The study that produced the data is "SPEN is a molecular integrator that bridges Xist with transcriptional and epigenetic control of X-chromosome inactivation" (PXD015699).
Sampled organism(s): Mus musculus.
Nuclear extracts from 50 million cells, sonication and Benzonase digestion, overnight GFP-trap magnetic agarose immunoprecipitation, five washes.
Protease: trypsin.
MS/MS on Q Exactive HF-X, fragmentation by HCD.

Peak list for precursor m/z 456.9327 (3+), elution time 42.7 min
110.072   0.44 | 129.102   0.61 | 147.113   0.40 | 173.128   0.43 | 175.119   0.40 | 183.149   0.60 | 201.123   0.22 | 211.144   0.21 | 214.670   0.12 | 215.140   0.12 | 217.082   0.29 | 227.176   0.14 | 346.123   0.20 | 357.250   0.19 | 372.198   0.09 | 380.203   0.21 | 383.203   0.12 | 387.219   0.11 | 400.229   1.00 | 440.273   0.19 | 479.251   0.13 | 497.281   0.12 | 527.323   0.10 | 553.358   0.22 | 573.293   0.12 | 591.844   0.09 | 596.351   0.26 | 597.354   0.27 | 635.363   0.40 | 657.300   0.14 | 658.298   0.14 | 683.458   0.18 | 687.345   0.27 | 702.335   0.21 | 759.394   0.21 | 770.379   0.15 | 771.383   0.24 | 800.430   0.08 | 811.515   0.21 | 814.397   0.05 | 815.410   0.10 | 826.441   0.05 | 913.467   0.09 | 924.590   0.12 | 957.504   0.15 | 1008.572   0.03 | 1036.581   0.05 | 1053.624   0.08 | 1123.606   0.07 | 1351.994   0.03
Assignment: VSEELQARVPLK
Estimated probability: 0.99
Runners-up: n/a
Theoretical neutral mass: 1367.7773 Da
Share of listed intensity explained: 24%
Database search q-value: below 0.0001
Neutral mass: 1367.776 Da
Fragment assignments: 129.102 [y1-H2O]; 147.113 [y1]; 357.250 [y3]; 527.323 [y9++]; 591.844 [y10++]; 635.363 [y11++]; 683.458 [y6]; 811.515 [y7]; 913.467 [b8]; 924.590 [y8]; 1053.624 [y9]